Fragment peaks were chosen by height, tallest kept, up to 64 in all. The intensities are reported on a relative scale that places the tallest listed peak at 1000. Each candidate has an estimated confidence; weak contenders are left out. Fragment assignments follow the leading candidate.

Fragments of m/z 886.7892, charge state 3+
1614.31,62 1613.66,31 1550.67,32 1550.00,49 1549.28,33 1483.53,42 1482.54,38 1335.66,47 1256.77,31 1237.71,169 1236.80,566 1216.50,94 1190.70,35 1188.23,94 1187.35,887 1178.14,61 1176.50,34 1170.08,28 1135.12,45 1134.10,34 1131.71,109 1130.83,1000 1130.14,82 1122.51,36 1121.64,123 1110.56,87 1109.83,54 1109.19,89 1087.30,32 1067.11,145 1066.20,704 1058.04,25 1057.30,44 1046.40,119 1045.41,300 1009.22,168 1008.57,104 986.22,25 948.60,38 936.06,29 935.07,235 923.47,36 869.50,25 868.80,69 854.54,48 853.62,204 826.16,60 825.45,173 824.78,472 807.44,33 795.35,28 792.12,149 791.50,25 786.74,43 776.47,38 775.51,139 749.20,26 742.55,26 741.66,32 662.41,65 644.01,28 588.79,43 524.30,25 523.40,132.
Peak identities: y8 (948.60), y9 (1045.41), y9(2+) (523.40), y10 (1176.50), y10(2+) (588.79), y11(2+) (662.41), y13(2+) (775.51), y14(2+) (853.62), y15(2+) (935.07), y16(2+) (1008.57), y17(2+) (1066.20), y18(2+) (1130.83), y19(2+) (1187.35), y19(3+) (792.12), y20(2+) (1236.80), y20(3+) (824.78), b11 (1335.66), b12 (1482.54), b13 (1613.66), b13(2+) (807.44), b21(2+) (1256.77), y18-18(2+) (1121.64), y9 13C (1046.40), b12 13C (1483.53)
Peptide call: SVVLEDFYRPEFMPSNEKVLMK, 0.99
Modifications: none; Formula: C121H188N28O35S2; Calculated monoisotopic mass: 2657.3233 Da; Backbone bonds with an ion: 13 of 21; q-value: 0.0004; Protein match: NADPH-dependent 2,4-dienoyl-CoA reductase/sulfur reductase-like enzyme (C8U37_10186, A0A2T5IR02); Residues: 355-376; Protein's organism: Trichococcus patagoniensis; Order not shown by the fragments: S1-V2, P10-E11, S15-M21

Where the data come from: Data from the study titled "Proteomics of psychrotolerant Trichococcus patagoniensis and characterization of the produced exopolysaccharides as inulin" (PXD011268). The material is from Trichococcus patagoniensis. Cells lysed by French press; 40 µg protein run briefly on SDS gel, Coomassie stained, reduced and carbamidomethylated, cut into 4 slices, in-gel trypsin digestion; nanoLC–LTQ-Orbitrap XL MS/MS. Sample conditions: strain: DSM 18806T; material: cells; treatment: growth at 30 °C; extract: French press lysate, in-gel tryptic digest; fraction: gel slice b. The protease used was trypsin. Fragmentation was done with CID. Fragment masses are of low resolution, good to about 0.5 m/z.